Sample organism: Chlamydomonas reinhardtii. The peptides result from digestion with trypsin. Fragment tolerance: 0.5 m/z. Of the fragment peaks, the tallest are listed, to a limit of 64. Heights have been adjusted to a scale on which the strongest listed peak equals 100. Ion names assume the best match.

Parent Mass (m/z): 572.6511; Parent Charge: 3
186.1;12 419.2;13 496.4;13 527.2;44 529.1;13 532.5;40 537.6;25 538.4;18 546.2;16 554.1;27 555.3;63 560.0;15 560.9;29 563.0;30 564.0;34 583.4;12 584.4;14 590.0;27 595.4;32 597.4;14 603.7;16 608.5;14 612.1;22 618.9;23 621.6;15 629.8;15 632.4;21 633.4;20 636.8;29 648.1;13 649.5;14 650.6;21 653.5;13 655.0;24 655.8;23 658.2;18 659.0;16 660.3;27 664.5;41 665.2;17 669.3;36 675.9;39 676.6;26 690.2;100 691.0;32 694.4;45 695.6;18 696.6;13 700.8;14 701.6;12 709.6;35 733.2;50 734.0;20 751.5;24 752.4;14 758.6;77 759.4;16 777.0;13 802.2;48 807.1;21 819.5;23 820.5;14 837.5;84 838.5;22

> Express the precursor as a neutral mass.
1714.931 Da, which is the difference m/z − 1.00728 multiplied by 3.

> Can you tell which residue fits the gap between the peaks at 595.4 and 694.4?
That is a gap of 99.0, so it matches valine (V) (residue mass 99.1).

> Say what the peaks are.
y5 (653.5) | y7 +PS (837.5) | y7++ (419.2) | b4 (496.4) | b5 +V (595.4) | b6 +V (694.4) | b7 +G (751.5) | b10++ +KPS (532.5) | b11++ +D (590.0) | b6 iso1 (695.6) | b7 iso1 (752.4) | y7 iso1 (838.5)

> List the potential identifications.
REPIVVGKPSDFMLK
Confidence: 99%
Alternatives: none

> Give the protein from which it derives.
phosphoglycolate phosphatase (Pgp1, Q948T5), residues 239 to 253; it is shared, with other genes numbering 1.